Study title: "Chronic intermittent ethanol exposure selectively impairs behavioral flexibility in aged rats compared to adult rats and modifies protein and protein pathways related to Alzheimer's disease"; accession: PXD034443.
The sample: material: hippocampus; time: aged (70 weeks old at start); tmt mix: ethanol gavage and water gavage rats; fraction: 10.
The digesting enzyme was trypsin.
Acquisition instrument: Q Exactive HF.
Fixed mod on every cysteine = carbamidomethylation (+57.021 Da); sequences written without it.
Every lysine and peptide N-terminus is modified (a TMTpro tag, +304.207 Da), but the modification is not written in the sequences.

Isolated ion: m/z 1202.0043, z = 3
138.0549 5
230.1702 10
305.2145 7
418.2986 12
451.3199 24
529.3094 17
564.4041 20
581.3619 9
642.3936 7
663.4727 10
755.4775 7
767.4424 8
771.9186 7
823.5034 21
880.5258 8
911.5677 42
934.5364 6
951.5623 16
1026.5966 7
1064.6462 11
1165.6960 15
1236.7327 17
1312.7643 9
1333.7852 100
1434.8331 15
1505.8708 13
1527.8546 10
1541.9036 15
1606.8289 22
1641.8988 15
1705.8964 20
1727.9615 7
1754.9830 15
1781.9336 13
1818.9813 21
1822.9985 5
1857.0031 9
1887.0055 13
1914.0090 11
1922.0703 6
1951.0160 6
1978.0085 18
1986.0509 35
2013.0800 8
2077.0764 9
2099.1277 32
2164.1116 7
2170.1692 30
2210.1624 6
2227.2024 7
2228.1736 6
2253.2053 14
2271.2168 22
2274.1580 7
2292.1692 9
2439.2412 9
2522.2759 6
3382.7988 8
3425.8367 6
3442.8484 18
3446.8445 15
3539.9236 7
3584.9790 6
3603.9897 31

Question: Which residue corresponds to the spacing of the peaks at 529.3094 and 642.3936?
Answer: Gap: 113.0842 | Match: leucine or isoleucine (L/I) | Residue mass: 113.0841

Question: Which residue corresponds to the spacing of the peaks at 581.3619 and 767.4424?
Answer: The gap equals 186.0805 and corresponds to tryptophan (W), which has a residue mass of 186.0793.

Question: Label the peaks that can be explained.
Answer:
529.31,y5+
642.39,y6+
755.48,y7+
911.57,y9+
1026.60,y10+
1236.73,y12+
1333.79,y13+
1434.83,y14+
1505.87,y15+
418.30,b1+
581.36,b2+
767.44,b3+
880.53,b4+
1541.90,b7+
1727.96,b9+
1857.00,b10+
1986.05,b11+
2099.13,b12+
2170.17,b13+
2271.22,b14+
2253.21,b14-H2O+
3603.99,parent+
305.21,intact tag

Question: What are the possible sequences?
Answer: {"LYWINKDGEEELATPPLDGVILPGVTR": "99%"}